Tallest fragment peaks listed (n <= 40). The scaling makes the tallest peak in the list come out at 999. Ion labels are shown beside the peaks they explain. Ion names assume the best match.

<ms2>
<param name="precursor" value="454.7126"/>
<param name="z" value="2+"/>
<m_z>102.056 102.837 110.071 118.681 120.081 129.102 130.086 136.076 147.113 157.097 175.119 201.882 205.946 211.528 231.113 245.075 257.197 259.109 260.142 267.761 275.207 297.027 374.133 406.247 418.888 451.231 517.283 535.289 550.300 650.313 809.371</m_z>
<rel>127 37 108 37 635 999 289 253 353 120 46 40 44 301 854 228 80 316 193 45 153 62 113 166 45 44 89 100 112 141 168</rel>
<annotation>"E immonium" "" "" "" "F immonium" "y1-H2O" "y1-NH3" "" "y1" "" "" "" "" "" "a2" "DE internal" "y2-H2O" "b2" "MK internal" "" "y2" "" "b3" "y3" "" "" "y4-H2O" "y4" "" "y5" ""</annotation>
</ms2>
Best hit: [Gln->pyro-Glu]-QFDEMKK - 0.99
Modified residues: cyclisation to pyroglutamate on the N-terminus; Mass error: -0.3 ppm; Share of listed intensity explained: 77%; Protein's organism: Bacillus subtilis; Precursor neutral mass: 907.411 Da

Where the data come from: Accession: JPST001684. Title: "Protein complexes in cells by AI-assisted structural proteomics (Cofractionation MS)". The biological source of the sample is Bacillus subtilis subsp. subtilis str. 168. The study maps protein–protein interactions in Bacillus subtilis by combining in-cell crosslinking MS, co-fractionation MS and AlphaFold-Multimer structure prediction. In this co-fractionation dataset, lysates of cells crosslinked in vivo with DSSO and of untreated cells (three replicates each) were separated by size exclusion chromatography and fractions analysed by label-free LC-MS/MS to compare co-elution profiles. Sample details: strain: 168. Protease: trypsin. MS instrument: Q Exactive.